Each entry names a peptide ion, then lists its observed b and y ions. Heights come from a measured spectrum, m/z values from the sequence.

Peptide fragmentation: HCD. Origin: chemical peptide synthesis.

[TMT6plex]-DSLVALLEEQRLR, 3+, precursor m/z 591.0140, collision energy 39
175.119 65 y1
286.685 65 y4++
288.203 18 y2
345.197 18 b1
351.206 35 y5++
415.728 6 y6++
432.229 24 b2
472.270 12 y7++
528.812 6 y8++
545.313 82 b3
564.330 12 y9++
572.363 12 y4
613.864 6 y10++
644.382 71 b4
670.406 6 y11++
701.405 6 y5
713.922 35 y12++
715.419 100 b5
742.420 24 b11++
798.962 12 b12++
828.503 35 b6
830.448 12 y6
941.587 6 b7
943.532 6 y7

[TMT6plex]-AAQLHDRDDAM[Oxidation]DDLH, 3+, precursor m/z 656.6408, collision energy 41
156.077 100 y1
269.161 13 y2
301.207 7 b1
372.244 7 b2
375.727 2 b5++
384.188 1 y3
433.240 3 b6++
500.303 17 b3
511.291 4 b7++
568.804 7 b8++
613.387 10 b4
626.318 23 b9++
661.836 6 b10++
750.446 2 b5
792.867 2 b12++
850.381 2 b13++
865.473 7 b6

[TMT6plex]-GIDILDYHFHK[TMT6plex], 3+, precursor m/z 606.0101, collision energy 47
257.171 20 y2++
287.192 21 b1
330.705 3 y3++
376.276 69 y1
399.235 2 y4++
400.276 13 b2
513.335 40 y2
515.303 100 b3
628.387 25 b4
660.403 12 y3
741.471 7 b5
797.462 1 y4
856.498 38 b6
1019.561 2 b7

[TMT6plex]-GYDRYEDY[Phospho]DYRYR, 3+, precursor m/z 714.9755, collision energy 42
175.119 86 y1
287.192 16 b1
329.177 39 y4++
338.182 52 y2
361.195 46 b4++
450.255 20 b2
507.248 23 b6++
508.205 7 y6++
564.762 87 b7++
565.282 100 b3
657.347 30 y4
686.276 9 b8++
743.790 41 b9++
825.322 9 b10++
1015.403 6 y6
1128.516 6 b7

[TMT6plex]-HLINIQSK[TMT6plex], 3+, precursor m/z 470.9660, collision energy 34
184.118 2 b1++
232.158 4 y2++
240.660 7 b2++
296.187 3 y3++
297.202 13 b3++
354.224 69 b4++
367.229 46 b1
376.276 27 y1
410.766 17 b5++
463.308 100 y2
480.313 67 b2
591.366 54 y3
593.397 30 b3
704.450 9 y4
707.440 49 b4
818.493 4 y5
820.524 7 b5

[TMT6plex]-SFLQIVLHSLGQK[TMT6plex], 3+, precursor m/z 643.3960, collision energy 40
317.202 6 b1
376.276 35 y1
449.769 8 y6++
464.271 19 b2
504.334 7 y2
561.356 45 y3
577.355 33 b3
674.440 34 y4
705.413 100 b4
761.472 52 y5
818.497 66 b5
898.531 12 y6
917.566 50 b6
1011.615 8 y7
1030.650 16 b7

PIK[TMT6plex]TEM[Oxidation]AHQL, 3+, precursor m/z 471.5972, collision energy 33
132.102 20 y1
211.144 39 b2
260.160 21 y2
284.705 89 b3++
335.228 19 b4++
397.219 26 y3
399.750 18 b5++
468.257 11 y4
508.786 9 b7++
568.402 16 b3
577.315 52 b8++
601.824 100 y8++
615.292 28 y5
641.345 14 b9++
658.366 35 y9++
744.334 9 y6
798.492 10 b5
845.382 26 y7
1016.565 10 b7

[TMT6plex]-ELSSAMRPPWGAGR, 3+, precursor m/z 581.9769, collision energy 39
175.119 20 y1
232.140 3 y2
303.178 3 y3
322.169 11 y6++
359.213 29 b1
360.199 14 y4
370.696 34 y7++
448.746 6 y8++
472.297 20 b2
502.773 54 b7++
546.278 11 y5
559.329 14 b3
593.301 6 y11++
636.817 11 y12++
643.331 34 y6
646.361 26 b4
692.866 3 b10++
693.359 29 y13++
717.398 43 b5
721.377 17 b11++
740.384 100 y7
756.895 9 b12++
785.406 14 b13++
848.439 14 b6

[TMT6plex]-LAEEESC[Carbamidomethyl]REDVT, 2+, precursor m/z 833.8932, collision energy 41
120.066 3 y1
343.254 73 b1
414.291 47 b2
543.334 67 b3
602.795 14 b8++
619.305 8 y5
672.377 86 b4
724.830 100 b10++
801.419 88 b5
866.367 30 y7
888.451 49 b6
995.410 23 y8
1048.482 26 b7
1124.452 25 y9
1253.495 13 y10
1324.532 43 y11
1448.652 16 b10

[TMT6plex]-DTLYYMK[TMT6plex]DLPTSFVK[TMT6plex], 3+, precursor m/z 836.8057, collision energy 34
345.197 10 b1
376.276 23 y1
446.245 5 b2
454.276 2 y6++
475.344 8 y2
559.329 8 b3
622.413 5 y3
687.381 9 b7++
709.445 8 y4
722.392 9 b4
744.894 100 b8++
746.961 6 y9++
801.436 47 b9++
810.492 4 y5
812.481 5 y10++
849.962 2 b10++
885.456 4 b5
894.013 6 y11++
900.486 4 b11++
907.545 32 y6
944.002 4 b12++
975.544 6 y12++
1016.496 3 b6
1017.537 3 b13++
1020.629 15 y7
1032.086 3 y13++
1067.071 5 b14++
1082.610 4 y14++
1135.656 3 y8
1488.781 1 b8

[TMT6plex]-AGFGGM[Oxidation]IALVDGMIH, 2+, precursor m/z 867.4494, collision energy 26
156.077 100 y1
269.161 30 y2
301.207 5 b1
358.229 3 b2
400.201 2 y3
457.223 21 y4
505.297 4 b3
562.319 2 b4
572.250 9 y5
619.340 2 b5
671.318 4 y6
766.376 3 b6
784.402 3 y7
855.439 2 y8
879.460 4 b7
950.497 9 b8
1063.581 7 b9
1162.649 6 b10
1277.676 12 b11
1334.698 3 b12
1433.692 2 y14
1465.738 12 b13
1578.822 17 b14